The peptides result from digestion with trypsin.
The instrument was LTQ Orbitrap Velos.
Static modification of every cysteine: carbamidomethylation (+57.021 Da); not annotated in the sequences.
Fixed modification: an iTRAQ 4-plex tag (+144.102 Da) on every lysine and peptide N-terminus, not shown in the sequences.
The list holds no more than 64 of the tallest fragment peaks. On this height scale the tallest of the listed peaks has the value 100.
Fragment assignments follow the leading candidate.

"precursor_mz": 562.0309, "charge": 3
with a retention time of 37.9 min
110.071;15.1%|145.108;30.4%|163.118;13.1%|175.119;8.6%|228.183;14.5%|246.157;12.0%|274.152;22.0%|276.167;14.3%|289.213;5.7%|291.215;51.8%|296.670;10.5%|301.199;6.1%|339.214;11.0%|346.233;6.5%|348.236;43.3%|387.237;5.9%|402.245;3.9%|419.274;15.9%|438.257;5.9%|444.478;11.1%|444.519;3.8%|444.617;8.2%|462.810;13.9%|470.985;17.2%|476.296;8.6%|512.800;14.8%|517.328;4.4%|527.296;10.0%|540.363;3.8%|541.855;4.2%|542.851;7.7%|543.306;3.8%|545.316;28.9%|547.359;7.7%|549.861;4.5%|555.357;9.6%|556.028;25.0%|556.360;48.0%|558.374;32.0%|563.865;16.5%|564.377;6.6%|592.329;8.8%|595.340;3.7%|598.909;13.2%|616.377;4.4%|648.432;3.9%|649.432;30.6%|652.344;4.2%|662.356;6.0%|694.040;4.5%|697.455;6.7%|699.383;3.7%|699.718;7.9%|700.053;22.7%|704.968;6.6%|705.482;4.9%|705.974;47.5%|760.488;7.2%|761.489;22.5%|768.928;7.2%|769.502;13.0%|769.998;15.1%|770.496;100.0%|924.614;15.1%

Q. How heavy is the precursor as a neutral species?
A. 1683.071 Da, found by subtracting 1.00728 from the m/z and multiplying the difference by 3.

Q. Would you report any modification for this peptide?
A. None to report.

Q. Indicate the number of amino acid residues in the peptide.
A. 11 residues in total.

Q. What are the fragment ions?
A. cleaved tag (145.11), a1 (246.16), b1 (274.15), y1 (291.22), y2 (348.24), b2 (387.24), y7++ (462.81), y10+++ (470.99), y4-H2O (540.36), precursor-H2O+++ (556.03), precursor-NH3+++ (556.36), y4 (558.37), b7++ (563.87), y8++ (598.91), y9++ (649.43), y10++ (705.97), b4 (760.49), y7 (924.61)

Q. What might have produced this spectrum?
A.
* EITKPLRPLGK (near certain)